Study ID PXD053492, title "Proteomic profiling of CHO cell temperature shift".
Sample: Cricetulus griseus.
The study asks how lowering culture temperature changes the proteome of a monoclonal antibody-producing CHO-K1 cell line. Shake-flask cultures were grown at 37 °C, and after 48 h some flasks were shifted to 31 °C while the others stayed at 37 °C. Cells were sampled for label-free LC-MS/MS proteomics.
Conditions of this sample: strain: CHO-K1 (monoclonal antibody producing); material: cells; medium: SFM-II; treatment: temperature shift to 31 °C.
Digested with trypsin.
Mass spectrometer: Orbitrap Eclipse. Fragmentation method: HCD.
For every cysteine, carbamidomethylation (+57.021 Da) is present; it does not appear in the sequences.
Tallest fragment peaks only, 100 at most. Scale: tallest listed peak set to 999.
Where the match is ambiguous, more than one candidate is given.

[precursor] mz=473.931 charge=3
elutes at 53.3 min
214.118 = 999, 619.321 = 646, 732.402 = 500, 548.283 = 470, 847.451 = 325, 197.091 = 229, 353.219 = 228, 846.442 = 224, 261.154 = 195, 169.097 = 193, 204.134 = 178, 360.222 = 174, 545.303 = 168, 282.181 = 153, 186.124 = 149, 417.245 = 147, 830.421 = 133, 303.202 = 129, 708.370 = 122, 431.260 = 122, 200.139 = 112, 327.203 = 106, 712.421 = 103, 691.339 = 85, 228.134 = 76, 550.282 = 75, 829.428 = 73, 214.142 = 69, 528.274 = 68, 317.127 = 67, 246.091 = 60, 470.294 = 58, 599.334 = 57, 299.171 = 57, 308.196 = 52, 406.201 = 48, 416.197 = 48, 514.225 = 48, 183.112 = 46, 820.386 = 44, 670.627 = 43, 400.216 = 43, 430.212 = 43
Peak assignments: y2 (204.134); y3 (261.154); y4 (360.222); y5 (431.260); y6 (545.303); y7 (708.370); b4 (470.294); b6 (712.421); y2-18 (186.124); y6-17 (528.274); y7-17 (691.339); y8-17 (820.386); b3-18 (353.219); internal-AVG (228.134)
Interpretation: LKEVLEYNAVGGK
Match probability: 99%
PTMs: none; Formula: C64H106N16O20; Explained intensity: 25%; Bonds covered: 7 of 12; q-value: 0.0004; Measured neutral mass: 1418.771 Da
Looks chimeric with: VNLAMNVGK/2 at m/z 473.26, with b2 (214.118); y3 (303.202); b3 (327.203); y4 (417.245); y5 (548.283); y6 (619.321); y7 (732.402); y8 (846.442)